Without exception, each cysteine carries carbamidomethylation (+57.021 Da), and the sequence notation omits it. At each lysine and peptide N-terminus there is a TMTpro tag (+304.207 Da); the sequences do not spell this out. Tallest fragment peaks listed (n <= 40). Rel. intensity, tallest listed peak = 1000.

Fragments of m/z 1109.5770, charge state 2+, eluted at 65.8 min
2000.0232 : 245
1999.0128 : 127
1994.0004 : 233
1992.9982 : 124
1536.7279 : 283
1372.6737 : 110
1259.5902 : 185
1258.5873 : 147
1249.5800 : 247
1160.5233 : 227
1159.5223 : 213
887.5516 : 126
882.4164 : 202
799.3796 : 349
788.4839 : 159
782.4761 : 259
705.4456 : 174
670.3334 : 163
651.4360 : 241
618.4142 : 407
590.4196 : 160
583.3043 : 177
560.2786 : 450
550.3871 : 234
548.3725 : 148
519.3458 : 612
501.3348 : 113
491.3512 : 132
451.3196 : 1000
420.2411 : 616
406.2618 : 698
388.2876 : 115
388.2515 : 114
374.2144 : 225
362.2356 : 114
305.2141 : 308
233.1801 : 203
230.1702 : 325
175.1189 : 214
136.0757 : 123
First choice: TLVSTVGSM(+15.99)VFSEGEAQR (confidence 90%)
PTMs: oxidation on M9
Formula: C88[13C]7H157N23[15N]2O33S
Precursor error: +5.5 ppm
Explained intensity: 42%
Bonds covered: 7 of 17
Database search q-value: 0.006
Taxon: Rattus norvegicus
Order not shown by the fragments: T5-E13, G14-E15, A16-Q17
Peak labels: [(175.12, "y1"), (305.21, "cleaved tag"), (374.21, "y3"), (406.26, "b1"), (491.35, "a2"), (501.33, "b2-H2O"), (519.35, "b2"), (560.28, "y5"), (590.42, "a3"), (618.41, "b3"), (705.45, "b4"), (788.48, "b5-H2O"), (887.55, "b6-H2O"), (1249.58, "y12-CH4SO"), (1536.73, "y15-CH4SO")]

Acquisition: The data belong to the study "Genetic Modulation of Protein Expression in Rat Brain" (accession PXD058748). The sample material stems from Rattus norvegicus. Conditions of this sample: material: whole brain. Proteins were subjected to digestion with trypsin. The instrument was Orbitrap Fusion, and the fragmentation method was HCD.